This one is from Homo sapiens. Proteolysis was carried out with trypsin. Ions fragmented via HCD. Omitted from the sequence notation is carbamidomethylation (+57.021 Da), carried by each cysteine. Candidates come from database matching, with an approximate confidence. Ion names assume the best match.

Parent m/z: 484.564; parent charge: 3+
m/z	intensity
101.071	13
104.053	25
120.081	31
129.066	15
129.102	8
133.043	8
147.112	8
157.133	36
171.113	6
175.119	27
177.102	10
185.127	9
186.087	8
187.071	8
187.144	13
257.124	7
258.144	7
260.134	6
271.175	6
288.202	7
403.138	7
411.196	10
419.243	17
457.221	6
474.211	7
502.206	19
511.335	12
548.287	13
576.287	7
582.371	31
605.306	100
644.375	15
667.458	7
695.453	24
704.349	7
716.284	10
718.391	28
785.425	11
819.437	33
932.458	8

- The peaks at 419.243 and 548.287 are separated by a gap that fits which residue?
  gap=129.044; residue=glutamate (E); residue mass=129.043

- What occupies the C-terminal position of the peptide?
  R = arginine.

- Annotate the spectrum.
  175.119: y1, 288.202: y2, 419.243: y3, 548.287: y4, 605.306: y5, 718.391: y6, 819.437: y7, 129.066: b2, 186.087: b3, 403.138: b5, 502.206: b6, 271.175: y2-NH3, 716.284: b8-H2O, 101.071: a2, 474.211: a6, 171.113: int. IG, 187.071: int. GE, 104.053: imm(M), 133.043: imm(C(cam))

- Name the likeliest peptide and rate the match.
  #1 AGGGCVMTIGEMLR - 0.99

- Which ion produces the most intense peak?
  m/z 605.306 is due to y5, that is, the last 5 residues (GEMLR), charge 1+.

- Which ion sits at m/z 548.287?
  Peak at m/z 548.287, assigned y4: the last 4 residues (EMLR), charge 1+.

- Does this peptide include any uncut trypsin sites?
  No missed sites.